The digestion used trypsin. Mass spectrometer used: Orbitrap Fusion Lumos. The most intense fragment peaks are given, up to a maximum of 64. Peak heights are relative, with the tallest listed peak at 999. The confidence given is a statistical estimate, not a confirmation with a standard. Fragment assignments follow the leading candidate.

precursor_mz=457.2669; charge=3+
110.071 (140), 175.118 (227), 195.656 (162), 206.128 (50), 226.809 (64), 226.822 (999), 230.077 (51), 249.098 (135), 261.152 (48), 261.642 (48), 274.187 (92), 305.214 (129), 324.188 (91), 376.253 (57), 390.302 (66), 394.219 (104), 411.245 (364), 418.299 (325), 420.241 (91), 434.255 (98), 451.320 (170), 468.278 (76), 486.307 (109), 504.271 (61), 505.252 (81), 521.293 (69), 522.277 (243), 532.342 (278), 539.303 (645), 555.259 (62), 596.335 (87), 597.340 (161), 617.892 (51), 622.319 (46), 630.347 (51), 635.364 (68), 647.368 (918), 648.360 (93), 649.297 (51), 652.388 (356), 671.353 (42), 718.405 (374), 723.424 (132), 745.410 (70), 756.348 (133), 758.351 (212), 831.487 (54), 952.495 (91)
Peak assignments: 175.12 -> y1 | 274.19 -> y2 | 411.25 -> y3 | 206.13 -> y3(2+) | 539.30 -> y4 | 652.39 -> y5 | 723.42 -> y6 | 952.50 -> y8 | 418.30 -> b1 | 532.34 -> b2 | 647.37 -> b3 | 718.41 -> b4 | 831.49 -> b5 | 394.22 -> y3-NH3 | 521.29 -> y4-H2O | 522.28 -> y4-NH3 | 261.64 -> y4-NH3(2+) | 635.36 -> y5-NH3 | 630.35 -> b3-NH3 | 390.30 -> a1 | 230.08 -> internal-ND | 110.07 -> imm(H) | 305.21 -> whole tag
Putative IDs:
- (tmtpro)-INDAIQHVR - 99%
Modified residues: a TMTpro tag on the N-terminus; Formula: C53[13C]7H101N17[15N]2O17; Error: -0.7 ppm; Explained intensity: 60%; Bond coverage: 8 of 8; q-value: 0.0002; Residues whose order the peaks leave open: none